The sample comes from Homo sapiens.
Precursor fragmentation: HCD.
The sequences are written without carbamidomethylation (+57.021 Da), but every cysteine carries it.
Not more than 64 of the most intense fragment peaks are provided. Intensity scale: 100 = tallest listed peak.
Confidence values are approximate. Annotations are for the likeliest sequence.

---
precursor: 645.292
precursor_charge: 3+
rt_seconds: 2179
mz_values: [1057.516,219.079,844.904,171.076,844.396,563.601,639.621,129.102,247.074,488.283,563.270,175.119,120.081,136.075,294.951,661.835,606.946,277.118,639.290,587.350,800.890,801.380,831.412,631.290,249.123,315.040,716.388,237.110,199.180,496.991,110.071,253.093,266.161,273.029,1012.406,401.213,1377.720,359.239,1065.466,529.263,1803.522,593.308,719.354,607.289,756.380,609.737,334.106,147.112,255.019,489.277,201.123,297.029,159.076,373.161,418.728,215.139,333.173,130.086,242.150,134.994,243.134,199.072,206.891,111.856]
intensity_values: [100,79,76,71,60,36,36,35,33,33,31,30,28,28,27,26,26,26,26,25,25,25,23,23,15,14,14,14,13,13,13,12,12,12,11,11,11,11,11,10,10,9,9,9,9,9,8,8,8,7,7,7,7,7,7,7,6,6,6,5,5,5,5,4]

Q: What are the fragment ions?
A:
175.12 → y1 +R
359.24 → y3 +LA
488.28 → y4 +E
587.35 → y5 +V
716.39 → y6 +E
831.41 → y7 +D
1057.52 → y9 +PE
529.26 → y9 2+
593.31 → y10 2+ +K
661.84 → y11 2+ +H
719.35 → y12 2+ +D
800.89 → y13 2+ +Y
844.40 → y14 2+ +S
563.27 → y14 3+
606.95 → y15 3+ +M
247.07 → b2 +DM
334.11 → b3 +S
609.74 → b10 2+
219.08 → a2
639.29 → precursor-H2O 3+
639.62 → precursor-NH3 3+
215.14 → int EL-CO
243.13 → int EL
253.09 → int DH
266.16 → int HK
110.07 → imm H
136.08 → imm Y
563.60 → y14 3+ M+1
844.90 → y14 2+ M+1

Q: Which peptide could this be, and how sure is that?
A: DMSYDHKPEDEVELAR (prob. 0.99)